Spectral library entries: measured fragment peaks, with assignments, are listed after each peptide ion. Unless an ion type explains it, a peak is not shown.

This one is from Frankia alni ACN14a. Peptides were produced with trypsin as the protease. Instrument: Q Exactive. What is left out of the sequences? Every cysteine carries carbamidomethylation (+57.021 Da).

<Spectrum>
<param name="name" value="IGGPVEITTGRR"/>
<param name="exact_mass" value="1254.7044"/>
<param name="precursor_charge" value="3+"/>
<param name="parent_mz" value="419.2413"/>
<mzs>112.09 127.09 143.12 155.08 169.13 171.11 175.12 187.14 197.13 212.10 215.14 311.17 343.53 352.21 416.74 466.27 489.28 506.28 514.80 535.29 543.31 562.81 571.82 573.31 590.34 686.39 815.44 832.47</mzs>
<intensities>44 47 143 59 97 148 289 24 48 60 26 24 49 62 78 107 27 29 105 24 214 43 999 77 38 51 73 46</intensities>
<ann>"imm(R-NH3)" "GP-CO internal" "a2" "GP internal" "PV-CO internal" "b2" "y1" "IT-CO internal" "PV internal" "GGP internal" "IT internal" "GGPV internal" "y9+++" "y6++" "y7++" "y8++" "y4" "y9-NH3++" "y9++" "b6-H2O" "y10++" "y11-H2O++" "y11++" "y5-NH3" "y5" "y6-NH3" "y7-NH3" "y7"</ann>
</Spectrum>
Match confidence: confident

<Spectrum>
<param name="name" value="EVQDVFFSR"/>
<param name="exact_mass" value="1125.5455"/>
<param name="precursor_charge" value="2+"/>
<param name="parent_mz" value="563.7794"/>
<mzs>84.05 101.07 102.06 120.08 175.12 201.12 211.11 228.13 229.12 244.09 245.12 262.15 339.17 343.16 392.19 409.22 440.72 454.19 539.26 556.29 655.36 770.38 881.42 898.44</mzs>
<intensities>237 569 120 235 394 880 327 152 139 292 102 277 291 76 57 450 319 295 72 999 560 610 189 498</intensities>
<ann>"imm(E-H2O)" "imm(Q)" "a1" "imm(F)" "y1" "a2" "b2-H2O" "VQ internal" "b2" "QD internal" "y2-NH3" "y2" "b3-H2O" "VQD internal" "y3-NH3" "y3" "y7-H2O++" "b4-H2O" "y4-NH3" "y4" "y5" "y6" "y7-NH3" "y7"</ann>
</Spectrum>
Match confidence: confident

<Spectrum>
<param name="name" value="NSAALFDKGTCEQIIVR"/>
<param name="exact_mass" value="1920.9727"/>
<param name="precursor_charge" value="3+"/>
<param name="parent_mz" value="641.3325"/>
<mzs>157.13 159.08 174.09 175.12 184.07 185.06 185.13 202.08 230.11 244.13 245.13 255.11 256.09 256.17 273.12 274.19 327.13 344.16 387.27 391.20 500.36 602.33 628.42 659.84 724.38 733.38 757.46 789.92 816.43 825.44 852.45 860.96 917.49 1018.53 1057.55 1075.56 1203.65 1318.68</mzs>
<intensities>137 89 356 414 100 111 113 696 125 163 89 150 195 89 473 152 105 165 240 76 173 457 192 267 123 531 161 305 74 335 74 247 233 227 76 999 154 203</intensities>
<ann>"AL-CO internal" "SA internal" "a2" "y1" "b2-H2O" "b2-NH3" "AL internal" "b2" "SAA internal" "DK internal" "a3" "b3-H2O" "b3-NH3" "AAL internal" "b3" "y2" "b4-NH3" "b4" "y3" "FDK internal" "y4" "y10++" "y5" "y11++" "y12-H2O++" "y12++" "y6" "y13++" "y14-H2O++" "y14++" "y15-NH3++" "y15++" "y7" "y8" "y9-H2O" "y9" "y10" "y11"</ann>
</Spectrum>
Match confidence: confident